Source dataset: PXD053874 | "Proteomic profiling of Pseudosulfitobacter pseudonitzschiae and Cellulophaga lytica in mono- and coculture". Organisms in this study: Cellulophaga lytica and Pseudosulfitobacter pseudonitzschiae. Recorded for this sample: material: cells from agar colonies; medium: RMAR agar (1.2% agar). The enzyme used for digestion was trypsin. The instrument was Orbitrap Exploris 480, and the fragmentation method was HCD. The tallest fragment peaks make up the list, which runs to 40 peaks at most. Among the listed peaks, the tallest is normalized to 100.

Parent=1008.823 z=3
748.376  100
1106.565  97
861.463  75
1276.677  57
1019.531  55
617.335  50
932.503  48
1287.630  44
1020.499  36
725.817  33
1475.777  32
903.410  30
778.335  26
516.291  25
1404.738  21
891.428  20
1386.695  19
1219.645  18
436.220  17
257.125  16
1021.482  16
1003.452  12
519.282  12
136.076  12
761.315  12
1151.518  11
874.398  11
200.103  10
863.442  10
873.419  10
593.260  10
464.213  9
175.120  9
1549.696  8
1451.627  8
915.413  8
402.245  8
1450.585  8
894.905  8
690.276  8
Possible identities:
#1 YSGGVENALEMQNGVAQGLSSAIMTNNLR	confident
Molecular formula: C125H206N38O45S2 | Calculated monoisotopic mass: 3023.4441 Da | Explained intensity: 79% | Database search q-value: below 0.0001
Fragment matches:
m/z 748.376: y6
m/z 1106.565: y10
m/z 861.463: y7
m/z 1276.677: y12
m/z 1019.531: y9
m/z 617.335: y5
m/z 932.503: y8
m/z 1475.777: y14
m/z 778.335: b8
m/z 516.291: y4
m/z 1404.738: y13
m/z 891.428: b9
m/z 1386.695: y13-H2O
m/z 1219.645: y11
m/z 436.220: a5
m/z 257.125: AQG internal
m/z 1003.452: b10-NH3
m/z 136.076: immonium Y
m/z 761.315: b8-NH3
m/z 1151.518: b11
m/z 874.398: b9-NH3
m/z 200.103: AQ internal
m/z 873.419: b9-H2O
m/z 593.260: b6
m/z 464.213: b5
m/z 175.120: y1
m/z 1549.696: b15
m/z 402.245: y3
m/z 690.276: b7-NH3